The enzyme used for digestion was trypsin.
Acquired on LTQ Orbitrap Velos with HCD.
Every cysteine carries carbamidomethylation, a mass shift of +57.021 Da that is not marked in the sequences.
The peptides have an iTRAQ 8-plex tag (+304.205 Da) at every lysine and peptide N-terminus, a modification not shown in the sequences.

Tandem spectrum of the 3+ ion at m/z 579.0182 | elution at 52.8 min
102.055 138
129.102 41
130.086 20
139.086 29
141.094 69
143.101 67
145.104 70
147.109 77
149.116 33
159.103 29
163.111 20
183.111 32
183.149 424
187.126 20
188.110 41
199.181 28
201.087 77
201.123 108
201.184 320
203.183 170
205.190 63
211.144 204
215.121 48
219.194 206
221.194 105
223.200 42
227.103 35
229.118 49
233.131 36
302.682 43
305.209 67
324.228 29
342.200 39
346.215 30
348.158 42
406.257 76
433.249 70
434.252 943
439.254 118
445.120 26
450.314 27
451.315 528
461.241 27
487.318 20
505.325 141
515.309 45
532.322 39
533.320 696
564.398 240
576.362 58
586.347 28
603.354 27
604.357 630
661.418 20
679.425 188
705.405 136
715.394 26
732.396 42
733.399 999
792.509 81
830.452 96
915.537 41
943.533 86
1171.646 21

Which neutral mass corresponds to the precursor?
With 1.00728 as the proton mass, (m/z − 1.00728) × 3 = 1734.033 Da.

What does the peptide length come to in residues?
10 residues long.

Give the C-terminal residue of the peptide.
K (lysine).

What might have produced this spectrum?
EVAEPLLDLK - confident, 99%

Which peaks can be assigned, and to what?
102.055: immonium E, 183.149: int PL-CO, 201.087: int AE, 201.123: int LD-CO, 211.144: int PL, 227.103: int EP, 229.118: int LD, 305.209: cleaved tag, 324.228: int PLL, 342.200: int LLD, 406.257: a1+, 434.252: b1+, 439.254: int PLLD, 451.315: y1+, 505.325: a2+, 515.309: b2-H2O+, 533.320: b2+, 564.398: y2+, 576.362: a3+, 586.347: b3-H2O+, 604.357: b3+, 661.418: y3-H2O+, 679.425: y3+, 705.405: a4+, 715.394: b4-H2O+, 733.399: b4+, 792.509: y4+, 830.452: b5+, 915.537: a6+, 943.533: b6+, 1171.646: b8+

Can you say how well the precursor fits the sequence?
Against the calculated m/z of 579.0202, the error is -3.5 ppm.